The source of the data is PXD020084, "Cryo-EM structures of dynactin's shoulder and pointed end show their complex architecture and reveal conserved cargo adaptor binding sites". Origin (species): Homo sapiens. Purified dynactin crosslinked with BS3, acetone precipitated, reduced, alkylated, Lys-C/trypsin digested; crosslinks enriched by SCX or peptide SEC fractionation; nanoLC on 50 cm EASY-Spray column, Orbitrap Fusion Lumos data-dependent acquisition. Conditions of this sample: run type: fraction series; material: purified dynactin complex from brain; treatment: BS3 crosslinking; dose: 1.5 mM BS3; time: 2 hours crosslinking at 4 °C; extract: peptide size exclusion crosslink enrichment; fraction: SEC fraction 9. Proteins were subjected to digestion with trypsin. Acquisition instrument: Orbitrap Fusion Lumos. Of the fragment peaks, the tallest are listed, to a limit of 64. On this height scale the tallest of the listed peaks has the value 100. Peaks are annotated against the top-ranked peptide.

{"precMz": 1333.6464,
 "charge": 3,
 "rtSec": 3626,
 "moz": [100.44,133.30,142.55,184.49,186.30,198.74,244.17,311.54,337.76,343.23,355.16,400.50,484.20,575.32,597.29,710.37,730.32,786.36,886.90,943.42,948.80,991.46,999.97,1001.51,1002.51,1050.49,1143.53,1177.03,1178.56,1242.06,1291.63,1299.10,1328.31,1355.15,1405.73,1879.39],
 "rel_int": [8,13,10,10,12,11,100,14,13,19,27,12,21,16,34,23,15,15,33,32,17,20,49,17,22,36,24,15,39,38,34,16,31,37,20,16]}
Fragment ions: 244.17 (y2), 343.23 (y3), 575.32 (y5), 1050.49 (y9), 1178.56 (y10), 1291.63 (y11), 1143.53 (b10), 786.36 (b14^2), 943.42 (b17^2), 999.97 (b18^2), 1177.03 (b21^2), 355.16 (internal PEQ), 484.20 (internal PEQE), 597.29 (internal PEQEI), 710.37 (internal PEQEIL)
Peptide candidates: {"EKEERGEAVDEGEIAENLPEQEILIQSVC(cam)ETMVPK": "90%"}
Modified residues: carbamidomethylation on C29 | Calculated monoisotopic mass: 3997.9136 Da | Error: +0.9 ppm | Intensity explained: 56% | Cleavages seen: 11 of 34 | Source protein: Cytoplasmic dynein 1 heavy chain 1 (DYNC1H1, Q14204) | Protein positions: 2114-2148